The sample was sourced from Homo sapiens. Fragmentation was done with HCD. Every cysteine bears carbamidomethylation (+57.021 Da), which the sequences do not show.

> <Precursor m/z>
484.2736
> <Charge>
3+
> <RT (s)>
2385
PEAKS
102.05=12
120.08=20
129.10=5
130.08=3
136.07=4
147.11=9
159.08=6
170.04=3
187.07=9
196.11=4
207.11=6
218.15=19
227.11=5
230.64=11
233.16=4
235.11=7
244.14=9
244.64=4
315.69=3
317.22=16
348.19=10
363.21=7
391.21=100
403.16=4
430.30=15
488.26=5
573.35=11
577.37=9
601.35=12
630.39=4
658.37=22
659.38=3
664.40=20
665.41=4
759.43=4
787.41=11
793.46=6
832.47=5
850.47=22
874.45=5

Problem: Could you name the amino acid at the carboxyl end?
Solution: That is lysine (K).

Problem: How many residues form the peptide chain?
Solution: Length: 13 residues.

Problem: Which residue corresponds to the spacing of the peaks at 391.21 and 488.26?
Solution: The peaks are 97.05 apart, matching proline (P) with residue mass 97.05.

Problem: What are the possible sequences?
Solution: SRFPLGESFLVAK
Assignment confidence: confident, 99%

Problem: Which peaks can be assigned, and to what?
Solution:
| m/z | ion |
|---|---|
| 147.11 | y1 |
| 218.15 | y2 |
| 317.22 | y3 |
| 430.30 | y4 |
| 577.37 | y5 |
| 664.40 | y6 |
| 793.46 | y7 |
| 850.47 | y8 |
| 244.14 | b2 |
| 391.21 | b3 |
| 196.11 | b3++ |
| 488.26 | b4 |
| 244.64 | b4++ |
| 601.35 | b5 |
| 658.37 | b6 |
| 787.41 | b7 |
| 874.45 | b8 |
| 129.10 | y1-H2O |
| 130.08 | y1-NH3 |
| 832.47 | y8-H2O |
| 227.11 | b2-NH3 |
| 363.21 | a3 |
| 573.35 | a5 |
| 159.08 | int GE-CO |
| 187.07 | int GE |
| 207.11 | int SF-CO |
| 235.11 | int SF |
| 348.19 | int SFL |
| 102.05 | Imm-E |
| 120.08 | Imm-F |

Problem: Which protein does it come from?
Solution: Thyroglobulin (TG, P01266), residues 949 to 961.

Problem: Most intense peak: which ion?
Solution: It is b3 at m/z 391.21: the first 3 residues (SRF), charge 1+.

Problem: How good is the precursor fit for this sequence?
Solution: The calculated m/z equals 484.2733; accordingly, the error equals +0.7 ppm.